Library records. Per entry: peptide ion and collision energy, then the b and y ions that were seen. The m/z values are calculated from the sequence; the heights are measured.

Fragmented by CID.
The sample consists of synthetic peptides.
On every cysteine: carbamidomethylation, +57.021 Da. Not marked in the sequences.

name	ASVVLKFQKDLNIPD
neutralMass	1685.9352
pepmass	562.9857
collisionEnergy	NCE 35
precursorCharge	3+
m/z        相対強度 %     帰属
159.076    1          b2
231.098    24         y2
258.145    1          b3
344.182    1          y3
357.213    1          b4
373.234    1          b7²⁺
437.263    1          b8²⁺
458.225    1          y4
470.297    3          b5
501.311    1          b9²⁺
545.282    12         y9²⁺
571.309    1          y5
598.392    1          b6
609.330    3          y10²⁺
615.366    1          b11²⁺
665.872    8          y11²⁺
672.388    5          b12²⁺
686.336    1          y6
715.406    23         y12²⁺
728.930    100        b13²⁺
745.461    1          b7
764.940    18         y13²⁺
808.456    1          y14²⁺
814.430    1          y7
873.519    5          b8
942.489    1          y8
1001.614   1          b9
1089.557   1          y9
1116.641   1          b10
1229.725   1          b11
1330.737   1          y11
1343.768   1          b12

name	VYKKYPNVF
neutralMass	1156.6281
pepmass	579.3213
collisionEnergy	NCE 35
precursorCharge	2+
m/z        相対強度 %     帰属
166.086    1          y1
263.139    18         b2
265.155    5          y2
379.198    1          y3
384.208    1          y6²⁺
390.226    1          b6²⁺
391.234    5          b3
447.248    11         b7²⁺
448.255    56         y7²⁺
476.250    28         y4
496.782    100        b8²⁺
519.329    12         b4
529.787    65         y8²⁺
639.314    22         y5
682.392    31         b5
767.409    45         y6
779.445    3          b6
893.488    22         b7
895.504    69         y7
992.556    3          b8
1058.567   4          y8

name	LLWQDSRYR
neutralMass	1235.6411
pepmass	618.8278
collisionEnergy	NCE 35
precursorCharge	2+
m/z        相対強度 %     帰属
175.119    2          y1
227.175    8          b2
291.161    20         y4²⁺
338.182    14         y2
348.675    2          y5²⁺
413.255    27         b3
450.240    1          b7²⁺
494.283    2          y3
505.744    72         y7²⁺
531.772    1          b8²⁺
541.313    6          b4
562.286    27         y8²⁺
581.315    100        y4
656.340    20         b5
696.342    11         y5
743.372    1          b6
824.401    6          y6
899.473    17         b7
1010.480   5          y7
1062.537   18         b8
1123.564   1          y8

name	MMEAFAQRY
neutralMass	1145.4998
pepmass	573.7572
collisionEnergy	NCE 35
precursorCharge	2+
m/z        相対強度 %     帰属
182.081    5          y1
263.088    42         b2
338.182    35         y2
342.677    1          y5²⁺
392.131    38         b3
442.717    8          y7²⁺
463.168    42         b4
466.241    51         y3
483.220    81         b8²⁺
508.237    11         y8²⁺
537.278    100        y4
610.236    28         b5
681.273    24         b6
684.346    83         y5
755.383    67         y6
809.332    16         b7
884.426    93         y7
965.433    15         b8
1015.467   9          y8

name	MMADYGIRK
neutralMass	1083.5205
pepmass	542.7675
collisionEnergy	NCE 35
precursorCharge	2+
m/z        相対強度 %     帰属
237.163    1          y4²⁺
263.088    27         b2
303.214    7          y2
318.695    15         y5²⁺
334.125    13         b3
376.208    2          y6²⁺
411.727    40         y7²⁺
416.298    4          y3
449.152    39         b4
469.715    5          b8²⁺
473.319    31         y4
477.247    39         y8²⁺
612.216    4          b5
636.383    95         y5
669.237    2          b6
751.410    34         y6
782.321    2          b7
822.447    100        y7
938.422    10         b8
953.487    16         y8

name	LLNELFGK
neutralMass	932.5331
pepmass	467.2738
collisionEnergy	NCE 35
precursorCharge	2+
m/z        相対強度 %     帰属
147.113    1          y1
204.134    7          y2
227.175    40         b2
297.168    1          y5²⁺
341.218    4          b3
351.203    11         y3
354.190    6          y6²⁺
410.732    3          y7²⁺
470.261    1          b4
583.345    7          b5
593.329    12         y5
707.372    100        y6
730.413    4          b6
787.435    1          b7
820.456    7          y7